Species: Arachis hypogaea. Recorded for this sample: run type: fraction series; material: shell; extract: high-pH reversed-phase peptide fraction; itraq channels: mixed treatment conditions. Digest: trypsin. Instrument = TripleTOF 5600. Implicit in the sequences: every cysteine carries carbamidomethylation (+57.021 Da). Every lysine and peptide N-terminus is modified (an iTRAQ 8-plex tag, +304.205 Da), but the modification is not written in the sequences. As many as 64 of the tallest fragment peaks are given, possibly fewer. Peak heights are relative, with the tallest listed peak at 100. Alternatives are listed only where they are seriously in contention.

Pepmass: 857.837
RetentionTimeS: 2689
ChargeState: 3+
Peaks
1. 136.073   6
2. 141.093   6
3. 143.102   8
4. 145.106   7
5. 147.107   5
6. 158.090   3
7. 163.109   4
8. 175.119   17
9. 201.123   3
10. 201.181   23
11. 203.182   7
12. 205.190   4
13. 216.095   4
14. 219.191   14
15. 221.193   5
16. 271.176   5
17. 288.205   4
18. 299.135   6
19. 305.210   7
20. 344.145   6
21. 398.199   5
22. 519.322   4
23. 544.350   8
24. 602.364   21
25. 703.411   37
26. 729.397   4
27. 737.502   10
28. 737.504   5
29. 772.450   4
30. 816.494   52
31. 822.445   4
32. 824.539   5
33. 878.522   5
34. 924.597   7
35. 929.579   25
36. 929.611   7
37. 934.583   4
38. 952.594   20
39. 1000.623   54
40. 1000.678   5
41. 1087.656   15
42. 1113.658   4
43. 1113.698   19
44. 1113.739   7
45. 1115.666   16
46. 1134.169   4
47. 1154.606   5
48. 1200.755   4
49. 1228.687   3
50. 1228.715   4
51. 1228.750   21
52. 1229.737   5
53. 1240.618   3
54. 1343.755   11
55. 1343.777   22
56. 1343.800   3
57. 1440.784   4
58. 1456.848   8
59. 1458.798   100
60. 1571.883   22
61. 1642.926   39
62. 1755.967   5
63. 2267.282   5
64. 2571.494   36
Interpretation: KSQYLDDIAILTGGTVIR
Confidence: 99%
Mods: only the fixed ones; Chemical formula: C101[13C]14H195N29[15N]2O34; Matched intensity: 74%; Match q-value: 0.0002; Stretches of unproven order: G13-V16
Fragment assignments: Y immonium = 136.073 | y(1)-NH3 = 158.090 | y(1) = 175.119 | TV internal = 201.123 | y(2)-NH3 = 271.176 | y(2) = 288.205 | LDD internal = 344.145 | y(6) = 602.364 | y(7) = 703.411 | b(1) = 737.504 | y(8) = 816.494 | b(2) = 824.539 | b(10)^2 = 878.522 | a(3) = 924.597 | y(9) = 929.579 | b(3)-H2O = 934.583 | b(3) = 952.594 | y(10) = 1000.623 | y(11) = 1113.698 | b(4) = 1115.666 | a(5) = 1200.755 | y(12) = 1228.715 | b(5) = 1228.750 | y(13) = 1343.755 | b(6) = 1343.777 | b(7)-H2O = 1440.784 | y(14) = 1456.848 | b(7) = 1458.798 | b(8) = 1571.883 | b(9) = 1642.926 | b(16)-NH3 = 2267.282 | parent = 2571.494